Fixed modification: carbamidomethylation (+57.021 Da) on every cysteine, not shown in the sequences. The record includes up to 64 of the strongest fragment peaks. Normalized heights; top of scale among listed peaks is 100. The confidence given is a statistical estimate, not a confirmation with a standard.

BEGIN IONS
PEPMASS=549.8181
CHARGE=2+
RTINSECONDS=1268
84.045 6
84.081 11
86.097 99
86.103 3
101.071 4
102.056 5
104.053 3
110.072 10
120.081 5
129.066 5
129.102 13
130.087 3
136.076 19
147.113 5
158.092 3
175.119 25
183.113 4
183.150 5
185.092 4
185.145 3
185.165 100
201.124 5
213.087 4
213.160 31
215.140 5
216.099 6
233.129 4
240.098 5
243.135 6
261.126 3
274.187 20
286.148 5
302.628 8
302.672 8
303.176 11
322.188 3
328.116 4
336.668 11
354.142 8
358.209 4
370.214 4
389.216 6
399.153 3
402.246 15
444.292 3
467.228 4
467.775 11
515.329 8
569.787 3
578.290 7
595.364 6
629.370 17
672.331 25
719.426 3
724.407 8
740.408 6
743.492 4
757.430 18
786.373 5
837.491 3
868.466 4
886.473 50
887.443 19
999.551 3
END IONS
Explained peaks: 175.119 (y1 +R); 303.176 (y2 +Q); 402.246 (y3 +V); 515.329 (y4 +L); 629.370 (y5 +N); 757.430 (y6 +Q); 886.473 (y7 +E); 999.551 (y8 +I); 213.160 (b2 +VI); 158.092 (y1-NH3); 286.148 (y2-NH3); 740.408 (y6-NH3); 868.466 (y7-H2O); 185.165 (a2); 215.140 (int(IE-CO)); 243.135 (int(IE)); 84.045 (immonium E-H2O); 86.097 (immonium L/I); 101.071 (immonium Q); 102.056 (immonium E)
Putative IDs:
1. VIEQNLVQR	0.99
Elemental formula: C47H83N15O15
Calculated monoisotopic mass: 1097.6193 Da
Intensity explained: 58%
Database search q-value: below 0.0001
From protein: Vesicle-fusing ATPase (EmuJ_000338600, A0A068XVN1)
Location: 684-692
Species: Echinococcus multilocularis

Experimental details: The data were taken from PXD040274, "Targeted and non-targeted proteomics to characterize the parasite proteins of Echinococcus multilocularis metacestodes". The sample is from Echinococcus multilocularis. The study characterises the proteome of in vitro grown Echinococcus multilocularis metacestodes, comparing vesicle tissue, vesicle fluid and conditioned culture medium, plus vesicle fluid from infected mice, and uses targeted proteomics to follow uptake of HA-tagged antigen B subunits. Sample conditions: material: metacestode vesicle tissue; method: nanoLC C18, Q Exactive, data-dependent label-free. The sample was digested using trypsin. The peptide ions were fragmented by HCD.